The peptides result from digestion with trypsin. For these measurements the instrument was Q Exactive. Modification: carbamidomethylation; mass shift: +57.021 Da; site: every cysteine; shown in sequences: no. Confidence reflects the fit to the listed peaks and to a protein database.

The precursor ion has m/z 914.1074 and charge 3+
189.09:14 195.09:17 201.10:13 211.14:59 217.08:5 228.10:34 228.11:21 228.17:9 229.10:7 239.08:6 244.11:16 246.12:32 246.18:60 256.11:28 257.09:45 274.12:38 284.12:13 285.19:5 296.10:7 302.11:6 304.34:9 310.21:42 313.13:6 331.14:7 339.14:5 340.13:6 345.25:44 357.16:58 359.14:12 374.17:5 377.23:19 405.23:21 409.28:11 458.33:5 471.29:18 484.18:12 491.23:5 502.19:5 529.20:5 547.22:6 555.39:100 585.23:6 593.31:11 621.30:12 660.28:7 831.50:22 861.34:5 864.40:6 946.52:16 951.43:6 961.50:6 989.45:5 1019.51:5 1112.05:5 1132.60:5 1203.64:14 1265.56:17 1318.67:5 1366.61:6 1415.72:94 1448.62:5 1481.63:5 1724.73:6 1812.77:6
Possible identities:
#1 WSTSGWDTPLGHPDAWDFEPIVVK - 90%
PTMs: none
Formula: C129H178N30O37
Calculated monoisotopic mass: 2739.2969 Da
Cleavages seen: 11 of 23
Stretches of unproven order: W1-S2, T3-H12, F18-E19, V23-K24
Annotation: 246.18 = y2, 345.25 = y3, 458.33 = y4, 555.39 = y5, 831.50 = y7, 946.52 = y8, 1132.60 = y9, 1203.64 = y10, 1318.67 = y11, 1415.72 = y12, 274.12 = b2, 228.17 = y2-H2O, 256.11 = b2-H2O, 357.16 = b3-H2O, 246.12 = a2, 189.09 = internal-ST, 195.09 = internal-GH, 211.14 = internal-PL, 217.08 = internal-DT, 244.11 = internal-GW, 284.12 = internal-PDA, 302.11 = internal-WD, 310.21 = internal-PIV, 313.13 = internal-SGW-H2O, 331.14 = internal-SGW, 359.14 = internal-GWD, 374.17 = internal-FEP, 405.23 = internal-PLGH, 409.28 = internal-PIVV, 585.23 = internal-PDAWD